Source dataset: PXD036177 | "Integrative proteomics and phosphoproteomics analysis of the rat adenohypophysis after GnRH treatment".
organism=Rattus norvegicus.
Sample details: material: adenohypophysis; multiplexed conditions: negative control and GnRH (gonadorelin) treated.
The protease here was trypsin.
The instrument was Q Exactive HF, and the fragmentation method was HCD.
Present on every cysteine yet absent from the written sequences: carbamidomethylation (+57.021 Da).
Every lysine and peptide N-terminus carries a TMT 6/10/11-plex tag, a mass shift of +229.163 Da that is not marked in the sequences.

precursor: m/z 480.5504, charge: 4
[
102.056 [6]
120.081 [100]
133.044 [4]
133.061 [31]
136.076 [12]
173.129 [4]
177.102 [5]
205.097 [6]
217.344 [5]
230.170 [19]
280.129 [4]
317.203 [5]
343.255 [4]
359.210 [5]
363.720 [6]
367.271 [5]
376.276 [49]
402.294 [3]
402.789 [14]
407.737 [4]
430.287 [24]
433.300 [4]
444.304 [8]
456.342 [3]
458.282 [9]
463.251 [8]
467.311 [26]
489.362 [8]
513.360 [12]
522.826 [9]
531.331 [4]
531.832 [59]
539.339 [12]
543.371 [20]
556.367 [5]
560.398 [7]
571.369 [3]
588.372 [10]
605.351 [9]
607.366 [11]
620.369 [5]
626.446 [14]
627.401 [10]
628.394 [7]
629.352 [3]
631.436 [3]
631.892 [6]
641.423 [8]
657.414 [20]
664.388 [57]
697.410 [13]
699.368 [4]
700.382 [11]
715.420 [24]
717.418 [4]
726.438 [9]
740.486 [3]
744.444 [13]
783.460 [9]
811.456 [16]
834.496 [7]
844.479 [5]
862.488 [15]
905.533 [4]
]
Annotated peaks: 376.276 is y1 | 367.271 is y2(2+) | 402.789 is y3(2+) | 467.311 is y4(2+) | 531.832 is y5(2+) | 588.372 is y6(2+) | 631.892 is y7(2+) | 317.203 is b1 | 430.287 is b2 | 543.371 is b3 | 657.414 is b4 | 744.444 is b5 | 522.826 is y5-H2O(2+) | 726.438 is b5-H2O | 402.294 is a2 | 102.056 is immonium E | 230.170 is cleaved tag
Matches:
1. SLLNSLEEAKK, probability 99%
Molecular formula: C77[13C]12H154N17[15N]3O25
Calculated mass: 1918.1708 Da
Precursor error: +0.9 ppm
Matched intensity: 36%
Protein's organism: Rattus norvegicus
Observed mass: 1918.172 Da
Stretches of unproven order: none